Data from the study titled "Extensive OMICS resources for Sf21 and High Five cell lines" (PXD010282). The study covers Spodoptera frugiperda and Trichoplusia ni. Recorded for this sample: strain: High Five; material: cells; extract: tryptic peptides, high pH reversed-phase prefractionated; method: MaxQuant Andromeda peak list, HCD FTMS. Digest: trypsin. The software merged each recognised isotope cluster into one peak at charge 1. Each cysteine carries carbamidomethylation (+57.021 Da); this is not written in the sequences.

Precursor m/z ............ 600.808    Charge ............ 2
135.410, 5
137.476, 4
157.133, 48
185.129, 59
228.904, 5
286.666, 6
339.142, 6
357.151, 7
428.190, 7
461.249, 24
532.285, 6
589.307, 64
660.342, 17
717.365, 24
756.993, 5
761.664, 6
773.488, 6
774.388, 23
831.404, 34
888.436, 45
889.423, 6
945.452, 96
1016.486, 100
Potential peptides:
- ALAGGGGGAGAGASAR (prob. 0.99)
Modifications: none
Elemental formula: C47H81N19O18
Calculated monoisotopic mass: 1199.6007 Da
Matched intensity: 90%
Backbone bonds with an ion: 10 of 15
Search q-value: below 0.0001
Protein match: GTPase-activating protein and VPS9 domain-containing protein 1 (LOC113494592, A0A7E5VKT0)
Interpreted peaks:
157.133 a2
185.129 b2
461.249 y5
532.285 y6
589.307 y7
660.342 y8
717.365 y9
774.388 y10
831.404 y11
888.436 y12
945.452 y13
1016.486 y14